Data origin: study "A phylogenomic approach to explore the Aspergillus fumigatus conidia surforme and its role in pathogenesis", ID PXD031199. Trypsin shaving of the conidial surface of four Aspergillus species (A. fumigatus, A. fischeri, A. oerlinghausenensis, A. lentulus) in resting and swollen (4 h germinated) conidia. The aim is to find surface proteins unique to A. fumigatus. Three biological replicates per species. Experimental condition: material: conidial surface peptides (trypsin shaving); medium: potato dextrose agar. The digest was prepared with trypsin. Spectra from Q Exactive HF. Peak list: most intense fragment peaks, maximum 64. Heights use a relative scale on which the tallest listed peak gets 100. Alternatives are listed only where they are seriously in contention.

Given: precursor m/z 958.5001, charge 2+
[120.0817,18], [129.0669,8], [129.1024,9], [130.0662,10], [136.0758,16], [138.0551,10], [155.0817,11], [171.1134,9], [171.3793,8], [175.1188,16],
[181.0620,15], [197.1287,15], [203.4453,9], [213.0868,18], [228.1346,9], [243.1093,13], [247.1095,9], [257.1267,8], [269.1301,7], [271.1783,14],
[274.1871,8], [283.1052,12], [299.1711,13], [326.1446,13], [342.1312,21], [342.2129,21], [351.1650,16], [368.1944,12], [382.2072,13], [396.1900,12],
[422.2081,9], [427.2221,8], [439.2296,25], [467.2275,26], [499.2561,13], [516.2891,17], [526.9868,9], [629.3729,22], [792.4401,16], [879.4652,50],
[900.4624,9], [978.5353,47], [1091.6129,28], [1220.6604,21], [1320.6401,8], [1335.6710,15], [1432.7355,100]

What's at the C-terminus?
R = arginine.

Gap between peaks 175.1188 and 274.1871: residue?
The observed gap, 99.0683, agrees with the residue mass of valine (V), 99.0684.

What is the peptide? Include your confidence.
AGLGANPDEIVSYINQVR
Chance of being right: 0.99

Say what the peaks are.
b2 at 129.07; immonium Y at 136.08; GL internal at 171.11; y1 at 175.12; PD internal at 213.09; IN internal at 228.13; NQ internal at 243.11; a4 at 271.18; y2 at 274.19; b4 at 299.17; PDE internal at 342.13; b6-NH3 at 467.23; y4-NH3 at 499.26; y4 at 516.29; y5 at 629.37; y6 at 792.44; y7 at 879.47; y8 at 978.54; y9 at 1091.61; y10 at 1220.66; y12 at 1432.74

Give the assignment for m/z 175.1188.
What appears at m/z 175.1188 is y1, namely the last residue (R), charge 1+.

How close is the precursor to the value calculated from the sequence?
Taking 958.4972 as the calculated m/z, the error equals +3.0 ppm.

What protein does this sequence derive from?
Probable glucan endo-1,3-beta-glucosidase eglC (ALT_2658, A0AAN4PF68, Aspergillus lentulus), residues 142 to 159 (not unique: other genes encoding it, 2).